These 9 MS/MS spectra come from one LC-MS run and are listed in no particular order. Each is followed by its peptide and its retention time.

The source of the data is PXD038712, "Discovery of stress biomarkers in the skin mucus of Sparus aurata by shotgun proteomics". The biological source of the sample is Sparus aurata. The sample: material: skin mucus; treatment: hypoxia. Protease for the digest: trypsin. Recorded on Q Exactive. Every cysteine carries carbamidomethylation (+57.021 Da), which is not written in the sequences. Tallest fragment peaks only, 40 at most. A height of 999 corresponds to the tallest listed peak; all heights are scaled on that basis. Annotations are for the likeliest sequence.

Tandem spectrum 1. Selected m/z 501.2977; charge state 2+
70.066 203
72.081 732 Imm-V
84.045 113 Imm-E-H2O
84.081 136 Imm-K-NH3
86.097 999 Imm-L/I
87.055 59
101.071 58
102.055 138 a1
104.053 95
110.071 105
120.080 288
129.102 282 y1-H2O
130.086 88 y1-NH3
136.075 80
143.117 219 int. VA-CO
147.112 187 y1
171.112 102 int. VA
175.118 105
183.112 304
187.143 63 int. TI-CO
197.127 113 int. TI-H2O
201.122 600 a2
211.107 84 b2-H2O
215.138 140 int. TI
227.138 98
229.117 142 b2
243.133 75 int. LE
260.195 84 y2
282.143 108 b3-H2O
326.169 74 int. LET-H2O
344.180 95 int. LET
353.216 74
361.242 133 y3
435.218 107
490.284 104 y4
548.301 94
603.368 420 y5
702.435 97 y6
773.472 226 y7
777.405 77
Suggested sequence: EVAVLETIK
Estimated probability: 0.99
tR = 68.8 min

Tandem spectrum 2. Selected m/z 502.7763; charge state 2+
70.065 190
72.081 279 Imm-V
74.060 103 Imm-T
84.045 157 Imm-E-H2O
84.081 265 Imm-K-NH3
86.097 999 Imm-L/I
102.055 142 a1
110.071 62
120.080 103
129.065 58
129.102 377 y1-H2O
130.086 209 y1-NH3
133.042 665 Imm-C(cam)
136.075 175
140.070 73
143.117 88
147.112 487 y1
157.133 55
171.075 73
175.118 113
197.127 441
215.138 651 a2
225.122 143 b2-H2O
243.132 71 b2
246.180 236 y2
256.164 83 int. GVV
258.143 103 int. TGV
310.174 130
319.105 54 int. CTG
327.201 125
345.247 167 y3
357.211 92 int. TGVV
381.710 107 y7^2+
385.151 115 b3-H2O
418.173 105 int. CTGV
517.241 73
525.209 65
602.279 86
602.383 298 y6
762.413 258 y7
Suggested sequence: ELCTGVVVK
Estimated probability: 0.99
tR = 40.6 min

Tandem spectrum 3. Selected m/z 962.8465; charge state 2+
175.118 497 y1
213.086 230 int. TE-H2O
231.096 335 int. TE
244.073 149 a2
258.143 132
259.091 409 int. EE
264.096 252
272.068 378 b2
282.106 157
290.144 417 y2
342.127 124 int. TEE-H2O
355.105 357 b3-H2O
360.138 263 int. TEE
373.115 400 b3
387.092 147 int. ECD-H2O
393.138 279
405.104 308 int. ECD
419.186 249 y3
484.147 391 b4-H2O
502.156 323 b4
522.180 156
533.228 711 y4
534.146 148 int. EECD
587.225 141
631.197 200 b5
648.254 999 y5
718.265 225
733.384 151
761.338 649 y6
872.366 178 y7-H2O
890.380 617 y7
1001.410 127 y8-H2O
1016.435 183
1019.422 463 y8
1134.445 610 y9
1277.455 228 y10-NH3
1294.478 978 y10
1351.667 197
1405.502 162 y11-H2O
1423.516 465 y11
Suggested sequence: [-17.0265]-QCTEECDEELDNEDR
Estimated probability: 0.99
tR = 54.6 min

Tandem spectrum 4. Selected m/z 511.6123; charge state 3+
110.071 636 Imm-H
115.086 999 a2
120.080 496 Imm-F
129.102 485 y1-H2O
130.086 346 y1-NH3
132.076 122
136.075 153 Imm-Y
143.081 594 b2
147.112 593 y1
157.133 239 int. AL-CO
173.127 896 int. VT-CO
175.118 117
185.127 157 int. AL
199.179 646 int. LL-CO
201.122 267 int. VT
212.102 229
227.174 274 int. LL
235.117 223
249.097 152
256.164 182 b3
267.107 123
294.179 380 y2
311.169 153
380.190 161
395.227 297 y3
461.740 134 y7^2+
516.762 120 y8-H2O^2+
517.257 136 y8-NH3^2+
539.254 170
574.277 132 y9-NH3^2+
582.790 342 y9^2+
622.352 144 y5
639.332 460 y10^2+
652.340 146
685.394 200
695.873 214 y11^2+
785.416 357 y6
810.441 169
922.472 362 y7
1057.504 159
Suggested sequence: AALLNQHYQVTFK
Estimated probability: 0.99
tR = 76.0 min

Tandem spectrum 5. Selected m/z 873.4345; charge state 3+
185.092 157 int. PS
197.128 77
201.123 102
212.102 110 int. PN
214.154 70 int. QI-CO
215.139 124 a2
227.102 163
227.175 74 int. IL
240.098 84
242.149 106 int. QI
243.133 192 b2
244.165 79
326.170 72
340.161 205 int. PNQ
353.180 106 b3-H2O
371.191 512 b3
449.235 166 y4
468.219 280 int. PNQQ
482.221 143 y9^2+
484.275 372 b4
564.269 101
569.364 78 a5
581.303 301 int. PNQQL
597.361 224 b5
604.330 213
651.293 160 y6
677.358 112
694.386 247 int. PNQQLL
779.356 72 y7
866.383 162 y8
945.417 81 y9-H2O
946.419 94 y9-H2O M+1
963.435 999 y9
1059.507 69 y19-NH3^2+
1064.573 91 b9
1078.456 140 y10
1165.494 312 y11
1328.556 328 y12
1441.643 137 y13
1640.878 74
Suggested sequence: LEQILPNQQLLYSDPSQSDSNTK
Estimated probability: 0.99
tR = 110.1 min

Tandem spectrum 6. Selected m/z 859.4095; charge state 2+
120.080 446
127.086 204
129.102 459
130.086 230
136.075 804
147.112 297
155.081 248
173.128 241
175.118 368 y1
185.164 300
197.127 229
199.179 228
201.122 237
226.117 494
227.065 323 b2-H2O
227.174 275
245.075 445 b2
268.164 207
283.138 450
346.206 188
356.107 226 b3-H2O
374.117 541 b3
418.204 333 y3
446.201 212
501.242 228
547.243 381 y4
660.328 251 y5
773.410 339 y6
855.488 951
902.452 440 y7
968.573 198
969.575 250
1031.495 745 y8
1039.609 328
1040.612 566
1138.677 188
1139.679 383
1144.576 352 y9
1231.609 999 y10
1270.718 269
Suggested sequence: EDEISLEELIENER
Estimated probability: 0.99
tR = 135.5 min

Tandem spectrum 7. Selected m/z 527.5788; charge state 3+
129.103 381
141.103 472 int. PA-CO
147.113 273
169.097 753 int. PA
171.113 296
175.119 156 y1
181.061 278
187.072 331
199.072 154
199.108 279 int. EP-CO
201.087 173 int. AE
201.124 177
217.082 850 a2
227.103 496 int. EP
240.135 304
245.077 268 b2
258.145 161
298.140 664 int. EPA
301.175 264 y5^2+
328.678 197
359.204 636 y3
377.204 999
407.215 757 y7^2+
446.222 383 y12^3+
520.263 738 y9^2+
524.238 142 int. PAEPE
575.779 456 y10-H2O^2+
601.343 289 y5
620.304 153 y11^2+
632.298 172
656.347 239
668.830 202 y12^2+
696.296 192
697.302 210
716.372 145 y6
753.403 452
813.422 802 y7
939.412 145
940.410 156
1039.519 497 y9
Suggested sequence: DEPAEPEPDNKPSR
Estimated probability: 0.99
tR = 19.8 min

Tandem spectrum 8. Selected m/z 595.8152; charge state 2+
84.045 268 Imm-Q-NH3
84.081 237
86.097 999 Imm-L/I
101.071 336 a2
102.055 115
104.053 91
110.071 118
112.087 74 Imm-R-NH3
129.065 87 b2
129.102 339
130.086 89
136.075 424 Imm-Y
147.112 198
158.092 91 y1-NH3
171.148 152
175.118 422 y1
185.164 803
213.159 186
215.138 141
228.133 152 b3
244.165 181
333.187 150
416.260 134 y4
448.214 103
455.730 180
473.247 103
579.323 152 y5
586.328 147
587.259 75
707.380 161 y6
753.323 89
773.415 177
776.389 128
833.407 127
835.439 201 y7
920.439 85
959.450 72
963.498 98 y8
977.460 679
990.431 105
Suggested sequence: AGVQQQYGAIR
Estimated probability: 0.98
Probable second peptide in the scan: VIGSGTNLDSAR/2 at m/z 595.31, with b2 213.159, y3 333.187, y4 448.214, y7 776.389, y8 833.407, y9 920.439, y10 977.460
tR = 33.0 min

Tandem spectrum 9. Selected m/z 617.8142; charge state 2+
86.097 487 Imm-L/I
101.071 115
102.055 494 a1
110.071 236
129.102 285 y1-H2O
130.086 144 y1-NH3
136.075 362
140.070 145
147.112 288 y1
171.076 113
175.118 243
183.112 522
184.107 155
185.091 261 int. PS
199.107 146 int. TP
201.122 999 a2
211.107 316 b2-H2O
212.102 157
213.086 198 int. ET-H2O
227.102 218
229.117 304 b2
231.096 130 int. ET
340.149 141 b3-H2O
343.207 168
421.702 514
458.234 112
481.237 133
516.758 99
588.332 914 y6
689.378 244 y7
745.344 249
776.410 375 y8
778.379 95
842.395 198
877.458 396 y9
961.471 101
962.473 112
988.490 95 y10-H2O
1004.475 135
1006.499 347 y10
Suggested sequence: EVETSTPSSGLK
Estimated probability: 0.99
tR = 24.8 min